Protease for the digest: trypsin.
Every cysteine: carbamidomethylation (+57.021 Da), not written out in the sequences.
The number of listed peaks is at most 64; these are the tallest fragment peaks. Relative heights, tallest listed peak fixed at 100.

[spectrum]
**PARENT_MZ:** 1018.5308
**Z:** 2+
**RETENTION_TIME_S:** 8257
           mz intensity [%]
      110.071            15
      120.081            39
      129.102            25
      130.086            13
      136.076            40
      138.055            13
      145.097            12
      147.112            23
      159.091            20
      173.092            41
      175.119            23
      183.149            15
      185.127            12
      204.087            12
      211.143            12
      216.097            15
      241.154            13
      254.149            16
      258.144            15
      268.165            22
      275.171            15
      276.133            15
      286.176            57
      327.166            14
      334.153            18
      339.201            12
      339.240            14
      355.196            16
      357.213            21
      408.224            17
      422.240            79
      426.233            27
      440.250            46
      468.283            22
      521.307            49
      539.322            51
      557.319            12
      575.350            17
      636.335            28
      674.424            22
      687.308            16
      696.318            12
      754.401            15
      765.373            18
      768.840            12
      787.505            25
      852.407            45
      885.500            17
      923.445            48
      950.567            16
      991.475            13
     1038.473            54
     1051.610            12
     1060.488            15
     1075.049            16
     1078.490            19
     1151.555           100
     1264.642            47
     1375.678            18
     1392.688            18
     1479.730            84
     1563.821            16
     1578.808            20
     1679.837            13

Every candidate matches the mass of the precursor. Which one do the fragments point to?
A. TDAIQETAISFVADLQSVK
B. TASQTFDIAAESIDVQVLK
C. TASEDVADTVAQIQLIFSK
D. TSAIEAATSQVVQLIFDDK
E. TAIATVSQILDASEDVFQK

E, which is TAIATVSQILDASEDVFQK.

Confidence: 99%
Fragment annotation: Imm-F (120.081), y(1)-H2O (129.102), y(1)-NH3 (130.086), a(2) (145.097), y(1) (147.112), b(2) (173.092), internal AI (185.127), internal SQ (216.097), y(2)-NH3 (258.144), b(3)-H2O (268.165), y(2) (275.171), internal FQ (276.133), b(3) (286.176), b(4)-H2O (339.201), b(4) (357.213), y(3) (422.240), b(5)-H2O (440.250), y(4) (521.307), b(6)-H2O (539.322), y(5) (636.335), b(8)-H2O (754.401), y(6) (765.373), y(7) (852.407), b(9) (885.500), y(8) (923.445), y(9) (1038.473), y(10) (1151.555), y(11) (1264.642), y(12)-NH3 (1375.678), y(12) (1392.688), y(13) (1479.730), y(14) (1578.808), y(15) (1679.837)